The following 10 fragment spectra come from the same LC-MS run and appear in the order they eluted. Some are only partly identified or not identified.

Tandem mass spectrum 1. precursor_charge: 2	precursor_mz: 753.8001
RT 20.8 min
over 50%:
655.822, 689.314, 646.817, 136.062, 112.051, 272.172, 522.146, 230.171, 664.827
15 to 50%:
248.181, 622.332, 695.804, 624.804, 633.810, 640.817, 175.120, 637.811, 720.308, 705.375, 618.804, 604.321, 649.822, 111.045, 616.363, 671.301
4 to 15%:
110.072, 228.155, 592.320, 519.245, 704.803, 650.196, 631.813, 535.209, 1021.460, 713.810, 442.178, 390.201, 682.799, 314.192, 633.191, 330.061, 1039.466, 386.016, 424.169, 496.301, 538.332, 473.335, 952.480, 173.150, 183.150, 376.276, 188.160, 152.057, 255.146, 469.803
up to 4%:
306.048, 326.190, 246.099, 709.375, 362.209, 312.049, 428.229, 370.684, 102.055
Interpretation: (tmt)-C(cam)ETS(ph)PPSS(ph)PR
Match probability: 0.75
Other possibilities: (tmt)-C(cam)ET(ph)SPPSS(ph)PR, 0.15; (tmt)-C(cam)ETS(ph)PPS(ph)SPR, 0.05
Fragment assignments (best match):
y1	175.120
y2	272.172
y6	720.308
b1	390.201
b2	519.245
y2-NH3	255.146
y4-H3PO4	428.229
y6-H3PO4	622.332
b4-H3PO4	689.314
a1	362.209
imm(E)	102.055
intact tag	230.171

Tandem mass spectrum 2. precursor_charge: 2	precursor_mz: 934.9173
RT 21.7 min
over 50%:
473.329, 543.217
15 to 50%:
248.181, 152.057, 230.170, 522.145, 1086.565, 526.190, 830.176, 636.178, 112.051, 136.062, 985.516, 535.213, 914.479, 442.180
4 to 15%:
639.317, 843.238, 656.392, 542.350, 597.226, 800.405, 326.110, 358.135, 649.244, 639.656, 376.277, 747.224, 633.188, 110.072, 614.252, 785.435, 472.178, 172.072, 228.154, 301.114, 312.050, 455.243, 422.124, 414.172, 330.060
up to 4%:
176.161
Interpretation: (ac)-SGNGNAAATAEENS(ph)PK(tmt)
Match probability: 0.99
Molecular formula: C69[13C]4H119N21[15N]O33P
Error: +2.6 ppm
Intensity explained: 51%
Fragment assignments:
y1	376.277
y2	473.329
b3	301.114
b4	358.135
b5	472.178
b6	543.217
b7	614.252
y3-H3PO4	542.350
y4-H3PO4	656.392
y5-H3PO4	785.435
y6-H3PO4	914.479
y7-H3PO4	985.516
y8-H3PO4	1086.565
b6-NH3	526.190
b7-NH3	597.226
GN internal	172.072
intact tag	230.170

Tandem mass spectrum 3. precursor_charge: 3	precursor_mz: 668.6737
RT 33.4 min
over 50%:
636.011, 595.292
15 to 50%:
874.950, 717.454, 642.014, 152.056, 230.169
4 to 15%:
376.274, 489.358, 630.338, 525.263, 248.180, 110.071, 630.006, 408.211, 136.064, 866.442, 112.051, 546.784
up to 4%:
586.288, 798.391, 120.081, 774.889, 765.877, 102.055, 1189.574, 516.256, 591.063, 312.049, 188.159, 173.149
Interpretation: (tmt)-QDRGEFSAS(ph)PMLK(tmt)
Match probability: 0.70
Other possibilities: (tmt)-QDRGEFS(ph)ASPMLK(tmt), 0.15
Fragment assignments (best match):
y1	376.274
y2	489.358
y4	717.454
y8	1189.574
y8²⁺	595.292
b5²⁺	408.211
b7²⁺	525.263
y5-H2O	866.442
y8-H2O²⁺	586.288
b5-NH3	798.391
b7-H2O²⁺	516.256
b12-H3PO4²⁺	765.877
precursor-H3PO4³⁺	636.011
imm(E)	102.055
imm(F)	120.081
intact tag	230.169

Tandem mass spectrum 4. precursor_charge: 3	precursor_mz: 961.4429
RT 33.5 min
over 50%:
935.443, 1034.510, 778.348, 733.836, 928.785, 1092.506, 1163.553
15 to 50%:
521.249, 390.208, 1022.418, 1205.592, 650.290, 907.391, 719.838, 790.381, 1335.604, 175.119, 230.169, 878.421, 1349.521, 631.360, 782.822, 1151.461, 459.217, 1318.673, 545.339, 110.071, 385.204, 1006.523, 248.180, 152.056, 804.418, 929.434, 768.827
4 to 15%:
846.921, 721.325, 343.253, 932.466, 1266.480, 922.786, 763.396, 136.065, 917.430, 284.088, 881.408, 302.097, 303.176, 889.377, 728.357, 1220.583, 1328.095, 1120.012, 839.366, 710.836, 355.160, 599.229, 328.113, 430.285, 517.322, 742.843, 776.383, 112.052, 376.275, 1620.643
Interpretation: (tmt)-TRS(ph)VEDDEEGHLIC(cam)QSGDVLSAR
Match probability: 0.45
Other possibilities: (tmt)-T(ph)RSVEDDEEGHLIC(cam)QSGDVLSAR, 0.45
Fragment assignments (best match):
y1	175.119
y5	545.339
y8	804.418
y10	1092.506
y11	1205.592
y12	1318.673
b11²⁺	782.822
b12²⁺	839.366
b11-H3PO4²⁺	733.836
b12-H3PO4²⁺	790.381
b13-H3PO4²⁺	846.921
precursor-H3PO4³⁺	928.785
GDVL internal	385.204
imm(H)	110.071
intact tag	230.169

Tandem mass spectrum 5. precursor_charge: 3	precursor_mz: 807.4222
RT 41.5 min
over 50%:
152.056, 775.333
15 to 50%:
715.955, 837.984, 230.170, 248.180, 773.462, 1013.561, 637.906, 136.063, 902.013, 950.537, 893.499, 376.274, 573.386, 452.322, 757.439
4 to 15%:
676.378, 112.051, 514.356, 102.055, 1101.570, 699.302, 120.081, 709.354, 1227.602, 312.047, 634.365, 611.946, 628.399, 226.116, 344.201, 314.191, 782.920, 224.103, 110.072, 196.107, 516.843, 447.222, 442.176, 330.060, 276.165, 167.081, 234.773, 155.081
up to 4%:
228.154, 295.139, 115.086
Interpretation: no confident match

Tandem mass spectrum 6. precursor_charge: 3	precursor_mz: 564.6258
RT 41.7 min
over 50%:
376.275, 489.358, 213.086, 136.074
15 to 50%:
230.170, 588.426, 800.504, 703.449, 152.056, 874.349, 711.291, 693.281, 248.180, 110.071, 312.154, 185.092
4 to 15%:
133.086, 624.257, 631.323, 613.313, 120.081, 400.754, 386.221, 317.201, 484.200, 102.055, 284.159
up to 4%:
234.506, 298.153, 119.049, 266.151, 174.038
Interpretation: (tmt)-SS(ph)GTSYPDVLK(tmt)
Match probability: 0.95
Molecular formula: C66[13C]8H121N14[15N]2O26P
Error: -1.7 ppm
Intensity explained: 80%
Fragment assignments:
y1	376.275
y2	489.358
y3	588.426
y4	703.449
y5	800.504
y5²⁺	400.754
b1	317.201
b2	484.200
b2-H3PO4	386.221
b4-H2O	624.257
b5-H3PO4	631.323
b5-H2O	711.291
b6-H2O	874.349
PD-CO internal	185.092
PD internal	213.086
PDV internal	312.154
imm(Y)	136.074
intact tag	230.170

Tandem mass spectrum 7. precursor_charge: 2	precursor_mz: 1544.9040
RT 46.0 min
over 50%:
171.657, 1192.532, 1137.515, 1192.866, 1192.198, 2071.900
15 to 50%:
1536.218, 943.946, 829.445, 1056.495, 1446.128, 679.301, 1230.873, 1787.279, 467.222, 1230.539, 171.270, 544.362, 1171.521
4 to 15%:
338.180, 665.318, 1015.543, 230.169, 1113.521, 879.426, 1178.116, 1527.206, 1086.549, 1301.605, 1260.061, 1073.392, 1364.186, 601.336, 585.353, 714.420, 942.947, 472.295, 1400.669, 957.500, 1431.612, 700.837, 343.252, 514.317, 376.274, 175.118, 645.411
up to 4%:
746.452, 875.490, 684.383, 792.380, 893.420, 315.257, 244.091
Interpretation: unknown

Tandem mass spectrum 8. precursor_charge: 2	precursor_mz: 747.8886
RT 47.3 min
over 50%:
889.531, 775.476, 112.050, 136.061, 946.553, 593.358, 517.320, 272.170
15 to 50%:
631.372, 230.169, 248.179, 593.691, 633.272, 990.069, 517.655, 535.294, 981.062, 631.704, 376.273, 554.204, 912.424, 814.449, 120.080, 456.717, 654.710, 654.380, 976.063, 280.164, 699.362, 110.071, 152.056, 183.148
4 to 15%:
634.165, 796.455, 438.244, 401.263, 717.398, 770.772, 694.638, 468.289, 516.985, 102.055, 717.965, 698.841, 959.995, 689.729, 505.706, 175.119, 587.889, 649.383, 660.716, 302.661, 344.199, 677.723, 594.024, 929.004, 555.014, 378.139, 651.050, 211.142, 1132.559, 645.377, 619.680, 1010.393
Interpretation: none found

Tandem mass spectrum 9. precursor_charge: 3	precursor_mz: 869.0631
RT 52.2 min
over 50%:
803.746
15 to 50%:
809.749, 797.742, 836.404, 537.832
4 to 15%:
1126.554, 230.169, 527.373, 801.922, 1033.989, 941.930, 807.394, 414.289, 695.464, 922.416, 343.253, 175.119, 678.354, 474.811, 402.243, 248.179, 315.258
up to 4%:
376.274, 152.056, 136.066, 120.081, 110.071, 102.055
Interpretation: (tmt)-IALPAPRGS(ph)GTAS(ph)DDEFENLR
Match probability: 0.75
Other possibilities: (tmt)-IALPAPRGS(ph)GT(ph)ASDDEFENLR, 0.20
Fragment assignments (best match):
y1	175.119
y3	402.243
y5	678.354
y6	807.394
y7	922.416
b1	343.253
b2	414.289
b3	527.373
b5	695.464
b7²⁺	474.811
b9-H3PO4²⁺	537.832
a1	315.258
precursor-H3PO4³⁺	836.404
imm(E)	102.055
imm(F)	120.081
intact tag	230.169

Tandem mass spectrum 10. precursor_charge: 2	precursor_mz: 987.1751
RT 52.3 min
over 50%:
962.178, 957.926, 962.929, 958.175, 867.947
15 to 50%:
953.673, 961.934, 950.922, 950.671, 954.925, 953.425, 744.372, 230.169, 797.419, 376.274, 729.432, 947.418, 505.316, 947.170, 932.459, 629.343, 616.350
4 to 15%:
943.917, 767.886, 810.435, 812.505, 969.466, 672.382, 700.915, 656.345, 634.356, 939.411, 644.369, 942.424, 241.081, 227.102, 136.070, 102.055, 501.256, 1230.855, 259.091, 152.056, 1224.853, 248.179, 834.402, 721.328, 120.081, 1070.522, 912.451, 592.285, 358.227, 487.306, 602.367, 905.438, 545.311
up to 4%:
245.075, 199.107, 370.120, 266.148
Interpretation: none found

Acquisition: The sample was obtained from Homo sapiens. The study compares two structurally related multi-kinase inhibitors, foretinib and cabozantinib, in lung cancer cells to explain their different anticancer activity. This dataset holds IMAC phosphoproteomics of H1155 cells treated with either drug or DMSO in duplicate, with all six samples combined in one TMT 6-plex pool and split into fractions. Sample details: strain: NCI-H1155; material: cells; health: lung cancer cell line; dose: 1 µM; time: 3 h; extract: IMAC phosphopeptide enrichment; tmt channels: DMSO vehicle, foretinib, cabozantinib (duplicates each). Enzyme: trypsin. Instrument of acquisition: Q Exactive.